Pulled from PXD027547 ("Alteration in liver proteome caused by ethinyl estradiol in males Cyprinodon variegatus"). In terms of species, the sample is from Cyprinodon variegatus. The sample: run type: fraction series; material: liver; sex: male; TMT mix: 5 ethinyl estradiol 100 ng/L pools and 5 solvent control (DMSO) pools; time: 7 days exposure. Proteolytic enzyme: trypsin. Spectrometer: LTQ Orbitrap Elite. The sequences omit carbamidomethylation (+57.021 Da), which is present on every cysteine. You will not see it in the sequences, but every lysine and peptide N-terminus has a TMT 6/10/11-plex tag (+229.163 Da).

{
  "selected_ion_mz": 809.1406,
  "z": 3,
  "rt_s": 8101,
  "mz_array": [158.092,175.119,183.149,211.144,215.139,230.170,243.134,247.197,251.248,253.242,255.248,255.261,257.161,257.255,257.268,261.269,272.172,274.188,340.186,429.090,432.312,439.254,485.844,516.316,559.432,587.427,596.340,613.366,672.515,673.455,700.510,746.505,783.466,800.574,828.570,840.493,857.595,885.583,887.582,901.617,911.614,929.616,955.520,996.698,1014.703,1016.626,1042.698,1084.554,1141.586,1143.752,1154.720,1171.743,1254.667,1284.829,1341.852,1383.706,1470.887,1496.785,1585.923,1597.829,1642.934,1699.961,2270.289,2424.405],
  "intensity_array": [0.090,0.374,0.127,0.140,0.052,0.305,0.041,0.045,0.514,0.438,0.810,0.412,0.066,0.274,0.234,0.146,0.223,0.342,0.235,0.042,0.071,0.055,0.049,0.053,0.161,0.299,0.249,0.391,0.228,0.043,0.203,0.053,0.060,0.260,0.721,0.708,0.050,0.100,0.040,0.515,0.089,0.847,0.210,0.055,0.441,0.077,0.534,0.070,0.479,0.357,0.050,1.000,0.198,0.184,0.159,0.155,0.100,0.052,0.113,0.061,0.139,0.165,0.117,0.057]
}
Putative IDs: {"KLQTLELGEDGGIPLEVR": 0.99}
PTMs: only the fixed ones | Theoretical neutral mass: 2424.3994 Da | Cleavages seen: 16 of 17 | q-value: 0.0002 | Source protein: Methanethiol oxidase (A0A3Q2CXJ8) | Observed mass: 2424.400 Da
Ion assignments: y(1)-NH3 158.092 | y(1) 175.119 | int(IP-CO) 183.149 | int(IP) 211.144 | int(TL) 215.139 | whole tag 230.170 | int(LE) 243.134 | y(2)-NH3 257.161 | y(2) 274.188 | int(PLE) 340.186 | int(PLEV) 439.254 | y(4) 516.316 | a(1) 559.432 | b(1) 587.427 | y(5)-NH3 596.340 | y(5) 613.366 | a(2) 672.515 | b(2) 700.510 | y(7) 783.466 | a(3) 800.574 | b(3) 828.570 | y(8) 840.493 | a(4) 901.617 | b(4)-H2O 911.614 | b(4) 929.616 | y(9) 955.520 | a(5) 1014.703 | b(5) 1042.698 | y(10) 1084.554 | y(11) 1141.586 | a(6) 1143.752 | b(6)-NH3 1154.720 | b(6) 1171.743 | y(12) 1254.667 | b(7) 1284.829 | b(8) 1341.852 | y(13) 1383.706 | b(9) 1470.887 | y(14) 1496.785 | b(10) 1585.923 | y(15) 1597.829 | b(11) 1642.934 | b(12) 1699.961